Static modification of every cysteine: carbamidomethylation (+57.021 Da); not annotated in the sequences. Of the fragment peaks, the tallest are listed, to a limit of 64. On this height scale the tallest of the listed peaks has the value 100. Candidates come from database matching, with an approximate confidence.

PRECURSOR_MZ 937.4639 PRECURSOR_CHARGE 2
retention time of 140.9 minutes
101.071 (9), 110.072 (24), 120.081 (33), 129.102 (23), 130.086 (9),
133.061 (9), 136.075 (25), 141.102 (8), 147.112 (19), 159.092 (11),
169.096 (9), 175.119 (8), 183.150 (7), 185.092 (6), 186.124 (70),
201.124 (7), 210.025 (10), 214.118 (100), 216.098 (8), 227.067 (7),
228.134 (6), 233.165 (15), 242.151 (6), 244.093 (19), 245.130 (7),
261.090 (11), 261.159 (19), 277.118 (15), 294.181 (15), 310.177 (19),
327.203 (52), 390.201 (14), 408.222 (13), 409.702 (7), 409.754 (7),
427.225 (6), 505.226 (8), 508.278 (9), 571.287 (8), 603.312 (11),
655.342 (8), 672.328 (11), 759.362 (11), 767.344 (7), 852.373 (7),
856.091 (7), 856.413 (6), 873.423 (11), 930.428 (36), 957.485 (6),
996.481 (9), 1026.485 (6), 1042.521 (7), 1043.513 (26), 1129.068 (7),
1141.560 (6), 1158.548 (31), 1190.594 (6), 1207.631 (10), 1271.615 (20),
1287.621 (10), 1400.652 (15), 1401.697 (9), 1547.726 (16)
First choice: NVIFEIDLGNSTYNFK
Certainty: 0.90
Close rivals: none close
Mods: none; Chemical formula: C86H128N20O27; Bonds covered: 14 of 15; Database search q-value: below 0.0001; Observed mass: 1872.913 Da; Order taken from the database: N1-V2
Peak labels: {"imm(F)": 120.08, "y1-H2O": 129.10, "y1-NH3": 130.09, "imm(Y)": 136.08, "y1": 147.11, "a2": 186.12, "b2": 214.12, "int IF-CO": 233.17, "int IF": 261.16, "int FE": 277.12, "y2": 294.18, "b3-NH3": 310.18, "b3": 327.20, "int IFE": 390.20, "y3": 408.22, "int FEID": 505.23, "y4": 571.29, "b5": 603.31, "y5": 672.33, "y6": 759.36, "y7": 873.42, "y8": 930.43, "y9-NH3": 1026.49, "y9": 1043.51, "y10": 1158.55, "y11": 1271.62, "y12": 1400.65, "y13": 1547.73}

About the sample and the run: The sample was prepared from Dreissena rostriformis bugensis. Proteins were proteolysed with trypsin. Mass spectrometer used: Q Exactive HF-X.